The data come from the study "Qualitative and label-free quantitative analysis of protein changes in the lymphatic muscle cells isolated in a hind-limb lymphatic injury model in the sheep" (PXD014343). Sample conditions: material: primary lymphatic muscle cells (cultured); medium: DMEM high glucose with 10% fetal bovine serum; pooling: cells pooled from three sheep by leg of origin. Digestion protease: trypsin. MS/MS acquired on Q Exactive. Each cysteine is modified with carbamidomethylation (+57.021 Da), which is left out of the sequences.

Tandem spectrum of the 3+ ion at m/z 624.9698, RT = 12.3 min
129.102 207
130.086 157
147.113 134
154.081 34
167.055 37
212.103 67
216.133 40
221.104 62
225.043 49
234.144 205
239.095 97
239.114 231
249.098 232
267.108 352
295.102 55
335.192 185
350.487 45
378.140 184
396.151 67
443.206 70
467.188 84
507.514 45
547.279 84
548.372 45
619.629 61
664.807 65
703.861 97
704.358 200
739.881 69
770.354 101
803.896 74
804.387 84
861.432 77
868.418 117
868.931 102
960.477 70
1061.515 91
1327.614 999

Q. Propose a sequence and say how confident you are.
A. HEEAPGHRPTTNPNTSK
Confidence: confident, 99%
Runners-up: none

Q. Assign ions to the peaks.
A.
mz,ion
129.102,y1-H2O
130.086,y1-NH3
147.113,y1
212.103,internal-NP
216.133,y2-H2O
234.144,y2
239.114,a2
249.098,b2-H2O
267.108,b2
335.192,y3
378.140,b3-H2O
396.151,b3
467.188,b4
703.861,y13^2
803.896,y15^2
868.418,y16^2
1327.614,b12

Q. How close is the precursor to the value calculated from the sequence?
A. Calculated m/z: 624.9698; error: +0.1 ppm.

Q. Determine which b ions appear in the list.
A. b2, b3, b4 and b12.

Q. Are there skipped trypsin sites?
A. No missed cleavages.

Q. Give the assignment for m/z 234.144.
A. The peak at m/z 234.144 belongs to y2, i.e. the last 2 residues (SK), charge 1+.